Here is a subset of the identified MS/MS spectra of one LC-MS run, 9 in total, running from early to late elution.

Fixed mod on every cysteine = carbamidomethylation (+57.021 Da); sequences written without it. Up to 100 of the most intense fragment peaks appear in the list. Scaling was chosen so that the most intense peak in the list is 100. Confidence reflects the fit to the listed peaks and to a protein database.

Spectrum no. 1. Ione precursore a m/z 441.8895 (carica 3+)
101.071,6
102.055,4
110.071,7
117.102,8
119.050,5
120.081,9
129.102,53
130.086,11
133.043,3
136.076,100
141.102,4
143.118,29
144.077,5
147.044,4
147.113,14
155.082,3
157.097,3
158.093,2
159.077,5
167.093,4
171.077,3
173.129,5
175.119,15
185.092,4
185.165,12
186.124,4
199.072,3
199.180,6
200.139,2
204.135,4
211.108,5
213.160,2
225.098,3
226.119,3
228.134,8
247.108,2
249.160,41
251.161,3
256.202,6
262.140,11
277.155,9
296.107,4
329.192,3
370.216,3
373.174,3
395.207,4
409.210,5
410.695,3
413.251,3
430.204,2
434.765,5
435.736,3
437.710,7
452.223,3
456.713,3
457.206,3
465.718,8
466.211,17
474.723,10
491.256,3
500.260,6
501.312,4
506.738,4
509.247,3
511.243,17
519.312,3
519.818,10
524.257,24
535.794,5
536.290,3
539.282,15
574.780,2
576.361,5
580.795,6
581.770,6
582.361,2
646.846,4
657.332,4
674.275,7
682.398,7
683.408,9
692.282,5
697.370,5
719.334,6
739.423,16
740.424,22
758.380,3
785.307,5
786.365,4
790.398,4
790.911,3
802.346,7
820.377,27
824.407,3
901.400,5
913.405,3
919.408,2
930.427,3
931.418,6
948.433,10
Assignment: YLVQTGRDEDK
Estimated confidence: very high
Mass error: +0.0 ppm
Backbone bonds with an ion: 7 of 10
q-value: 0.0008
Labelled peaks: 136.076 is imm Y, 129.102 is y1-18, 249.160 is a2, 820.377 is y7, 524.257 is y9^2+, 466.211 is y8-17^2+, 147.113 is y1, 130.086 is y1-17, 262.140 is y2, 948.433 is y8, 474.723 is y8^2+, 277.155 is b2, 465.718 is y8-18^2+, 931.418 is y8-17, 101.071 is imm Q, 580.795 is y10^2+, 719.334 is y6, 102.055 is imm E, 410.695 is y7^2+, 930.427 is y8-18, 373.174 is y3-18, 430.204 is TGRD internal

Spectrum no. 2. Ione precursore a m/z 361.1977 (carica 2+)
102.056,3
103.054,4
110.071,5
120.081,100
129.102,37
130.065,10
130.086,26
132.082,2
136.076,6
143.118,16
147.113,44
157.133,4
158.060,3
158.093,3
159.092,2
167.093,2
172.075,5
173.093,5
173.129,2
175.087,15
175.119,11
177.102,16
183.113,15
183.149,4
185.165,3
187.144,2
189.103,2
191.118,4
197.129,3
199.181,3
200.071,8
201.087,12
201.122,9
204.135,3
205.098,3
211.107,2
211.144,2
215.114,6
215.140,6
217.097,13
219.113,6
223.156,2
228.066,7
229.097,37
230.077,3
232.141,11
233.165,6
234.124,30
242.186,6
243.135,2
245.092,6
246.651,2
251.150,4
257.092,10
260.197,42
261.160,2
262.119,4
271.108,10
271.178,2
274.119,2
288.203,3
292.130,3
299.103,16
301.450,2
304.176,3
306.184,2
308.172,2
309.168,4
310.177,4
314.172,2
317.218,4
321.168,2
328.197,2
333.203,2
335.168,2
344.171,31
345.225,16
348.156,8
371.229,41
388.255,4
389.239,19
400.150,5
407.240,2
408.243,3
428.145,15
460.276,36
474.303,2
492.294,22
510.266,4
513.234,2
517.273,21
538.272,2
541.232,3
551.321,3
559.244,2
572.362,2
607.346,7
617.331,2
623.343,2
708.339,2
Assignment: FGGAELK
Estimated confidence: high
Mass error: +0.3 ppm
Backbone bonds with an ion: 5 of 6
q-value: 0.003
Labelled peaks: 120.081 is imm F, 147.113 is y1, 260.197 is y2, 371.229 is y3-18, 129.102 is y1-18, 460.276 is y4, 234.124 is a3, 130.086 is y1-17, 389.239 is y3, 177.102 is a2, 242.186 is y2-18, 262.119 is b3, 102.056 is imm E, 205.098 is b2, 314.172 is AEL internal

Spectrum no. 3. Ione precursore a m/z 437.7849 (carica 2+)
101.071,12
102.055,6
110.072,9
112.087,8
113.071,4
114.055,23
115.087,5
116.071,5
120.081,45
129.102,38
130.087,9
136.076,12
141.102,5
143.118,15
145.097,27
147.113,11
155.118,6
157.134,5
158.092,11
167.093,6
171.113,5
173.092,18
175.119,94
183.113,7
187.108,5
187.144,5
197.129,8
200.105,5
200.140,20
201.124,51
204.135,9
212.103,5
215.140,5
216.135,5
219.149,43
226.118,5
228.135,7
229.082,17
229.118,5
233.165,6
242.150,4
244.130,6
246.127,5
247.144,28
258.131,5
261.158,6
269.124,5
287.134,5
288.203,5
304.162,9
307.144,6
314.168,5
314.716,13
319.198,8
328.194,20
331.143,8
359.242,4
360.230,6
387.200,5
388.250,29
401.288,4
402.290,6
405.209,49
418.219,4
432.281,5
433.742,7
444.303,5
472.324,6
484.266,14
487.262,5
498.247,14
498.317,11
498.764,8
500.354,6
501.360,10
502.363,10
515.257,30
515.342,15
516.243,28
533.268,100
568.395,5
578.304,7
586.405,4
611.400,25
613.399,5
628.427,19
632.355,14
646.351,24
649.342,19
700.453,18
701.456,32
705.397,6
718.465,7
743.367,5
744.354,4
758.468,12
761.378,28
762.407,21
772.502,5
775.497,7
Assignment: VFLAIRR
Estimated confidence: high
Mass error: +0.4 ppm
Backbone bonds with an ion: 5 of 6
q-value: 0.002
Labelled peaks: 175.119 is y1, 120.081 is imm F, 219.149 is a2, 388.250 is y6^2+, 247.144 is b2, 611.400 is y5-17, 628.427 is y5, 700.453 is b6, 515.342 is y4, 314.716 is y5^2+, 758.468 is y6-17, 498.317 is y4-17, 158.092 is y1-17, 112.087 is imm R-17, 775.497 is y6, 360.230 is b3, 444.303 is y3
Further peaks fit a co-eluting peptide: IGCIITAK [z=2] - 147.113 is y1, 171.113 is b2, 319.198 is y3, 331.143 is b3, 432.281 is y4, 705.397 is y6

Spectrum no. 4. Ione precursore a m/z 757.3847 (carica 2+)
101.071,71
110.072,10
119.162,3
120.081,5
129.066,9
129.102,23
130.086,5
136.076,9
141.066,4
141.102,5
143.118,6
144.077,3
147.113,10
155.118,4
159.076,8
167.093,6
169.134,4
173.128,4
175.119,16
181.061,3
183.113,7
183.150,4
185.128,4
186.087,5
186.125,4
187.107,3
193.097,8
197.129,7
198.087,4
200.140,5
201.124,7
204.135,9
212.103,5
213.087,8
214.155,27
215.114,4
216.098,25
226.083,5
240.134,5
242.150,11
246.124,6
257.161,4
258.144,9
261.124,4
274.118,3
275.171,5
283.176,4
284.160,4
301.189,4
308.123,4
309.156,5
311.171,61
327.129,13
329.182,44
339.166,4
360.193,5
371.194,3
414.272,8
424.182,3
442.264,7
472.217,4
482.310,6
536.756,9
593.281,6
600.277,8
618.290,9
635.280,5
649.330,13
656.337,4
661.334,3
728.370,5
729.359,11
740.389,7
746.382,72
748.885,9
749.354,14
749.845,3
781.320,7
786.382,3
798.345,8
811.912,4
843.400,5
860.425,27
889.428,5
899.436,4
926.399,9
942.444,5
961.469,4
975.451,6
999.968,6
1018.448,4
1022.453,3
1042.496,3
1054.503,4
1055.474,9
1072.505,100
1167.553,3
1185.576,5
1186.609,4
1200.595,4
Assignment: ISQIPDNPPNYQK
Estimated confidence: very high
Mass error: -1.6 ppm
Backbone bonds with an ion: 9 of 12
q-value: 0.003
Labelled peaks: 1072.505 is y9, 746.382 is y6, 101.071 is imm Q, 311.171 is b3-18, 329.182 is b3, 860.425 is y7, 214.155 is QI-28 internal, 216.098 is SQ internal, 129.102 is y1-18, 327.129 is PDN internal, 649.330 is y5, 242.150 is QI internal, 729.359 is y6-17, 147.113 is y1, 136.076 is imm Y, 258.144 is y2-17, 536.756 is y9^2+, 1055.474 is y9-17, 600.277 is PPNYQ internal, 414.272 is a4, 213.087 is PD internal, 183.113 is b2-18, 442.264 is b4, 201.124 is b2, 975.451 is y8, 309.156 is NPP internal, 130.086 is y1-17, 275.171 is y2, 843.400 is y7-17, 212.103 is NP internal, 635.280 is PDNPPN internal, 472.217 is PPNY internal, 173.128 is a2, 198.087 is SQ-18 internal, 1054.503 is y9-18, 301.189 is a3, 257.161 is y2-18, 424.182 is PDNP internal

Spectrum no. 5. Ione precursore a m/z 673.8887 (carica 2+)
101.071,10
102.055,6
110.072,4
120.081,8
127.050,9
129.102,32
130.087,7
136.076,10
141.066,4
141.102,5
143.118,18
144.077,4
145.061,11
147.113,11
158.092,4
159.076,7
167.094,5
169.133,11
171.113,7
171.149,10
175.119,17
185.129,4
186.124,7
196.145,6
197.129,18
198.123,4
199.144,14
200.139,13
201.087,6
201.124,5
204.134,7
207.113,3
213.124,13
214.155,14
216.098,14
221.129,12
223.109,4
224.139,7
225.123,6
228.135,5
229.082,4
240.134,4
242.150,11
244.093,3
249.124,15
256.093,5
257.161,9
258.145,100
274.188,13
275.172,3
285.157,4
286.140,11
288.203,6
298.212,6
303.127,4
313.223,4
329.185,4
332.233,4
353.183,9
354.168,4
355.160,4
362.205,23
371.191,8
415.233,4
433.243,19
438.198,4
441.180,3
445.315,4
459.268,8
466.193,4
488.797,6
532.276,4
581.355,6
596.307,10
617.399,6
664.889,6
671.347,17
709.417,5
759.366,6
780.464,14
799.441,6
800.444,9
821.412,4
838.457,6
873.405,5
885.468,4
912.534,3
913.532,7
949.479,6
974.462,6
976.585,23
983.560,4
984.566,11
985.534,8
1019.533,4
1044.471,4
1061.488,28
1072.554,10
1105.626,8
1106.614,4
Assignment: QLEPVYTALGKK
Estimated confidence: very high
Mass error: +1.7 ppm
Backbone bonds with an ion: 7 of 11
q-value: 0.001
Labelled peaks: 129.102 is y1-18, 976.585 is y9, 780.464 is y7, 214.155 is a2, 242.150 is b2, 147.113 is y1, 136.076 is imm Y, 101.071 is a1, 353.183 is b3-18, 371.191 is b3, 1105.626 is y10, 224.139 is b2-18, 130.087 is y1-17, 664.889 is p-18^2+, 225.123 is b2-17, 488.797 is y9^2+, 102.055 is imm E, 617.399 is y6, 445.315 is y4, 354.168 is b3-17, 332.233 is y3

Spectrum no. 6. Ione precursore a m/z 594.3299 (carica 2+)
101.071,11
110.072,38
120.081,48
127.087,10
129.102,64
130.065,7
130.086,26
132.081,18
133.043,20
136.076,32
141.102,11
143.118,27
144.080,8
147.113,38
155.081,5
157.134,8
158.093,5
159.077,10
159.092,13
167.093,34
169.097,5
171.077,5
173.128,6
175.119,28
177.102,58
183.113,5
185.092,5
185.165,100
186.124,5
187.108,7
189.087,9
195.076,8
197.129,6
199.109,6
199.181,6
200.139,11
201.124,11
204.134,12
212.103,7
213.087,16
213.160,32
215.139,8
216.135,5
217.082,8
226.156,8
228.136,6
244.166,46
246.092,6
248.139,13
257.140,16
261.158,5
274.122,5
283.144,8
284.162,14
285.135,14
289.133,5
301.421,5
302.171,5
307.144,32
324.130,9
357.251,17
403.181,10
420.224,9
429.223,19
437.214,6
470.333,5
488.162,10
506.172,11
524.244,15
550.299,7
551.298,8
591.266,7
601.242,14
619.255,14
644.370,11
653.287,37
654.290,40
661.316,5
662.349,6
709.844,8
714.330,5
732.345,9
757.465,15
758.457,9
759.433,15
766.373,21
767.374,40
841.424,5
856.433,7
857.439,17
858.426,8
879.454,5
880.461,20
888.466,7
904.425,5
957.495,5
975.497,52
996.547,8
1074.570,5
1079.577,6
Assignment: LVSESSDILPK
Estimated confidence: very high
Mass error: +0.6 ppm
Backbone bonds with an ion: 8 of 10
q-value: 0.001
Labelled peaks: 185.165 is a2, 129.102 is y1-18, 975.497 is y9, 244.166 is y2, 147.113 is y1, 213.160 is b2, 130.086 is y1-17, 357.251 is y3, 759.433 is y7, 403.181 is VSES internal, 226.156 is y2-18, 888.466 is y8, 1074.570 is y10, 470.333 is y4, 957.495 is y9-18

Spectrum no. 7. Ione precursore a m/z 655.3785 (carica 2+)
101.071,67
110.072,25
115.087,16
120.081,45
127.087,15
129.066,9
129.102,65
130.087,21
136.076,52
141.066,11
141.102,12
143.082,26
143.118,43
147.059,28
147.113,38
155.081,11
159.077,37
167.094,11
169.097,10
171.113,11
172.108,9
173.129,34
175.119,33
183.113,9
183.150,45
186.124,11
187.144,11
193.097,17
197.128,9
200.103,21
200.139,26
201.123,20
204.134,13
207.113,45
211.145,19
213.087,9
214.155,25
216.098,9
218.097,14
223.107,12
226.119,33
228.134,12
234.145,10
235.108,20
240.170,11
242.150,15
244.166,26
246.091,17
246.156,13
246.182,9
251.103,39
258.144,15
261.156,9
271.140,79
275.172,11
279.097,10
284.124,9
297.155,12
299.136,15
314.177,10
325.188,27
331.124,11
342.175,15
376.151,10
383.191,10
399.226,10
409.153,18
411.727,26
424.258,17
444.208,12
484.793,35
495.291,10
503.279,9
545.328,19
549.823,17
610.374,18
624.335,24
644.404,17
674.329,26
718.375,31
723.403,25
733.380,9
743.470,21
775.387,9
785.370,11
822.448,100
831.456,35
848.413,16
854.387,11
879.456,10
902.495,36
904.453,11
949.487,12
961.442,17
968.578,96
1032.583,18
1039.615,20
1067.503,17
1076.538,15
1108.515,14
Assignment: AAQAPQVVAEVVK
Estimated confidence: very high
Mass error: +1.8 ppm
Backbone bonds with an ion: 8 of 12
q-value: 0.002
Labelled peaks: 968.578 is y9, 271.140 is b3, 101.071 is imm Q, 129.102 is y1-18, 147.113 is y1, 484.793 is y9^2+, 143.082 is b2, 130.087 is y1-17, 743.470 is y7, 1039.615 is y10, 545.328 is y5, 644.404 is y6, 115.087 is a2, 342.175 is b4, 246.182 is y2

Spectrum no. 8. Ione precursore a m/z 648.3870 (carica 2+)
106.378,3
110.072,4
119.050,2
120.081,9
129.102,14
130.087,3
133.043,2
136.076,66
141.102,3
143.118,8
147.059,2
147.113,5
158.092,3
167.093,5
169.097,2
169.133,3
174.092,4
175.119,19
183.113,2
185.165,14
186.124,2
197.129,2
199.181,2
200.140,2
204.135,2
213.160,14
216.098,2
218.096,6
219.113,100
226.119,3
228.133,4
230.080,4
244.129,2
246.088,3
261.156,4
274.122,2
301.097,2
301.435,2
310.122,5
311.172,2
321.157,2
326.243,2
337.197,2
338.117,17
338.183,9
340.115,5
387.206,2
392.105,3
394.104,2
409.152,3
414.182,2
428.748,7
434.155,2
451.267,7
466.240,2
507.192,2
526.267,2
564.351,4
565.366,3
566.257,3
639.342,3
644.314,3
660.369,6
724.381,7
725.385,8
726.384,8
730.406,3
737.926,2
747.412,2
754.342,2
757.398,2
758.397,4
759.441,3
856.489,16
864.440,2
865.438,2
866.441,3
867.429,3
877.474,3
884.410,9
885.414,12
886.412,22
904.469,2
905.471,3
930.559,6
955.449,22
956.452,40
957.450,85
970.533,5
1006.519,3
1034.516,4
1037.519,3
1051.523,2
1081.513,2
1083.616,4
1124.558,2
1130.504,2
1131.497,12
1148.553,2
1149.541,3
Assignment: VILNPVNTNLAK
Estimated confidence: high
Mass error: -1.1 ppm
Backbone bonds with an ion: 6 of 11
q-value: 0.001
Labelled peaks: 856.489 is y8, 213.160 is b2, 185.165 is a2, 129.102 is y1-18, 428.748 is y8^2+, 660.369 is y6, 970.533 is y9, 147.113 is y1, 1083.616 is y10, 130.087 is y1-17, 759.441 is y7, 326.243 is b3, 200.140 is y2-18

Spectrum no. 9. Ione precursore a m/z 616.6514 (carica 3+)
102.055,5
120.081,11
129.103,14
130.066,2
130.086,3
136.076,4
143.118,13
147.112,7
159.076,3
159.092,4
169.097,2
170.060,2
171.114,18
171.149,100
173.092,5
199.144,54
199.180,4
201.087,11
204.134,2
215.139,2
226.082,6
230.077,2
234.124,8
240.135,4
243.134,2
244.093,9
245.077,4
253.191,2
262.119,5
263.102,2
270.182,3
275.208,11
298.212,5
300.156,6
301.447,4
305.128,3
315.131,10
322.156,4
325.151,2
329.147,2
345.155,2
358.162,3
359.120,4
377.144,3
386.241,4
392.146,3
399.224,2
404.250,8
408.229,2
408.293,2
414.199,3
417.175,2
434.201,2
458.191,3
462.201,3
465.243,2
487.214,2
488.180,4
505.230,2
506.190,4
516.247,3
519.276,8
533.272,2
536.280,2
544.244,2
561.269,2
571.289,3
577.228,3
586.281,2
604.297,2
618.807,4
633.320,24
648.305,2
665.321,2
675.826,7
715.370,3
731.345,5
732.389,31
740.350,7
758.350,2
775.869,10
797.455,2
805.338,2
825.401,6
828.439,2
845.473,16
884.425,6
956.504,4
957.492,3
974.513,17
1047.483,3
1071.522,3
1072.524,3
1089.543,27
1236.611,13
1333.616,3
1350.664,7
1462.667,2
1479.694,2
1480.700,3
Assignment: VVVAENFDEIVNDEKK
Estimated confidence: very high
Mass error: +0.6 ppm
Backbone bonds with an ion: 14 of 15
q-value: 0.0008
Labelled peaks: 171.149 is a2, 199.144 is b2, 732.389 is y6, 1089.543 is y9, 633.320 is y5, 171.114 is VA internal, 974.513 is y8, 845.473 is y7, 129.103 is y1-18, 143.118 is VA-28 internal, 1236.611 is y10, 275.208 is y2, 201.087 is AE internal, 120.081 is imm F, 775.869 is y13^2+, 315.131 is AEN internal, 244.093 is EN internal, 519.276 is y4, 404.250 is y3, 234.124 is NF-28 internal, 675.826 is y11^2+, 147.112 is y1, 740.350 is y12^2+, 1350.664 is y11, 825.401 is y14^2+, 300.156 is VAE internal, 226.082 is EN-18 internal, 731.345 is y12-18^2+, 298.212 is b3, 262.119 is NF internal, 173.092 is AE-28 internal, 102.055 is imm E, 956.504 is y8-18, 618.807 is y10^2+, 506.190 is ENFD internal, 386.241 is y3-18, 245.077 is DE internal, 359.120 is NDE internal, 414.199 is VAEN internal, 358.162 is DEI internal, 377.144 is NFD internal, 458.191 is VNDE internal, 1333.616 is y11-17, 270.182 is VVA internal, 392.146 is FDE internal, 462.201 is AENF internal, 957.492 is y8-17, 1072.524 is y9-17, 130.086 is y1-17, 1071.522 is y9-18, 1480.700 is y12 13C, 1462.667 is y12-17, 230.077 is ND internal, 263.102 is FD internal, 329.147 is VND internal, 828.439 is y7-17, 505.230 is FDEI internal, 1479.694 is y12, 399.224 is VVAE internal, 215.139 is EI-28 internal, 243.134 is EI internal, 487.214 is NDEK internal

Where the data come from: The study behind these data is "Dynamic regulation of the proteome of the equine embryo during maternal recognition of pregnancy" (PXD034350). Origin (species): Equus caballus. Sample details: material: embryo (conceptus). Enzymatic digestion was performed using trypsin. Acquisition: HCD on Q Exactive HF.